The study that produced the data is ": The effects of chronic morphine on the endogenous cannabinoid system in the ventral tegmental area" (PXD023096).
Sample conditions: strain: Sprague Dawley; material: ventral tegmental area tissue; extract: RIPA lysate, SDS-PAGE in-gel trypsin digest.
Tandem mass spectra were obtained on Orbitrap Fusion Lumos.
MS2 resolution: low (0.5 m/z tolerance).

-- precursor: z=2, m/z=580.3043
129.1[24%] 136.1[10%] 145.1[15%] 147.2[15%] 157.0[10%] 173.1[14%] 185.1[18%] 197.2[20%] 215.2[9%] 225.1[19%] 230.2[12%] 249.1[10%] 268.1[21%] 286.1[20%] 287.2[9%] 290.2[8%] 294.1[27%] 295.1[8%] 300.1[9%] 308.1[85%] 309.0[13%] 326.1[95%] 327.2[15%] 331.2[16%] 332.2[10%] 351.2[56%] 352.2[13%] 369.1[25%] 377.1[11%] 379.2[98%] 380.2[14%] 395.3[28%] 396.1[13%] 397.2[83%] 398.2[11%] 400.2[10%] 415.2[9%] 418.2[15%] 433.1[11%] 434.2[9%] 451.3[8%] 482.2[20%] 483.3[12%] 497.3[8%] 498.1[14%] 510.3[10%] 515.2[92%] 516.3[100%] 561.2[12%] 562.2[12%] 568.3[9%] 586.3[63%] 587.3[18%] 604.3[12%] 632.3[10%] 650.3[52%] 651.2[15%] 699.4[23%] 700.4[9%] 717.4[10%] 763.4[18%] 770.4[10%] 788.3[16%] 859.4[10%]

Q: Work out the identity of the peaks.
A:
147.2 y1
197.2 a2
225.1 b2
290.2 y5²⁺
294.1 y2
308.1 b3-H2O
326.1 b3
369.1 a4
379.2 b4-H2O
380.2 b4-H2O isotope
395.3 y3
397.2 b4
398.2 b4 isotope
482.2 y4
510.3 b5
561.2 y5-H2O
562.2 y5-NH3
632.3 y6-H2O
650.3 y6
651.2 y6 isotope
763.4 y7

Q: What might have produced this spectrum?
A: (-h2o)-EITALAPSTM(ox)K 0.99

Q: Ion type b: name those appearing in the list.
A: b2, b3, b4 and b5.

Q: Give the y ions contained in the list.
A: y1, y2, y3, y4, y5, y6 and y7.

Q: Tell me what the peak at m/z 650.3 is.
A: At m/z 650.3: y6, corresponding to the last 6 residues (APSTMK), charge 1+.

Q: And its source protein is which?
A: Actin, cytoplasmic 2 (Actg1, P63259), residues 316 to 326; number of other genes with the same peptide: 5.